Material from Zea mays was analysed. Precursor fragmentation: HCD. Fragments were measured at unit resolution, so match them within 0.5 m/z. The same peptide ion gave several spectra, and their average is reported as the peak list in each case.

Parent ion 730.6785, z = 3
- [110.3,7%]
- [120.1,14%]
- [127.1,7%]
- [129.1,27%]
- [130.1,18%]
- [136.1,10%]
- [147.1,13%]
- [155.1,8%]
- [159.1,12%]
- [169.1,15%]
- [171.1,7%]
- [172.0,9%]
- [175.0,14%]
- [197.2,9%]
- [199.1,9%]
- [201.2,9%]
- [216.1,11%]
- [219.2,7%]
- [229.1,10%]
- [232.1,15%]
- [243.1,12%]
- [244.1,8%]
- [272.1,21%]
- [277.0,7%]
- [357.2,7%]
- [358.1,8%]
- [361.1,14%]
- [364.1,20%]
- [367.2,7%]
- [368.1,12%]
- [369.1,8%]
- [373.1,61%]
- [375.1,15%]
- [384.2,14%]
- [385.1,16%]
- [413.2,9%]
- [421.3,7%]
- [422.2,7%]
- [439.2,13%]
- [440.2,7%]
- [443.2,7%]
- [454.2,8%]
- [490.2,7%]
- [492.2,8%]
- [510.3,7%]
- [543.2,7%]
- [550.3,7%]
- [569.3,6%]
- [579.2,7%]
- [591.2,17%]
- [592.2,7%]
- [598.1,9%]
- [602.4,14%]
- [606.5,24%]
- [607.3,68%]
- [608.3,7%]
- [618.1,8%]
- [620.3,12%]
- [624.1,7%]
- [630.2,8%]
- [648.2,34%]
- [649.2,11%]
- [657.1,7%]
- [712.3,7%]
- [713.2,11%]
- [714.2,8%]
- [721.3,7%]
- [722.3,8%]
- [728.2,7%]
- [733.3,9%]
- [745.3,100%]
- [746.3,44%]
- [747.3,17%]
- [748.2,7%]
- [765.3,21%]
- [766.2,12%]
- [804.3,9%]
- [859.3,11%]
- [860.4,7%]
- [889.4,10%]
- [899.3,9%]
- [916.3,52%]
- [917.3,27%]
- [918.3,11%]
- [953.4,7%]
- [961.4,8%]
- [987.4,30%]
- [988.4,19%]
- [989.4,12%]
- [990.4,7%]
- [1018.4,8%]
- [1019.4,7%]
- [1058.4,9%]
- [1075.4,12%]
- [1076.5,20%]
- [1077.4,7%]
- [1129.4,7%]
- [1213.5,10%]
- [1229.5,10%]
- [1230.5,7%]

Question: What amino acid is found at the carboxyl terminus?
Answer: Arginine (R)

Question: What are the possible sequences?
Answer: SKFESWPVGNAAGNPGTEEGR (confidence 99%)

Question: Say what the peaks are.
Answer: {"120.1": "immonium F", "159.1": "immonium W", "175.0": "y1", "199.1": "b2-NH3", "216.1": "b2", "232.1": "y2", "361.1": "y3", "373.1": "y7++", "490.2": "y4", "492.2": "b4", "579.2": "b5", "591.2": "y5", "592.2": "y5 M+1", "602.4": "b11++", "630.2": "y6-H2O", "648.2": "y6", "649.2": "y6 M+1", "713.2": "y15++", "728.2": "y7-NH3", "745.3": "y7", "746.3": "y7 M+1", "765.3": "b6", "766.2": "b6 M+1", "859.3": "y8", "860.4": "y8 M+1", "899.3": "y9-NH3", "916.3": "y9", "917.3": "y9 M+1", "961.4": "b8", "987.4": "y10", "988.4": "y10 M+1", "1018.4": "b9", "1058.4": "y11", "1229.5": "y13", "1230.5": "y13 M+1"}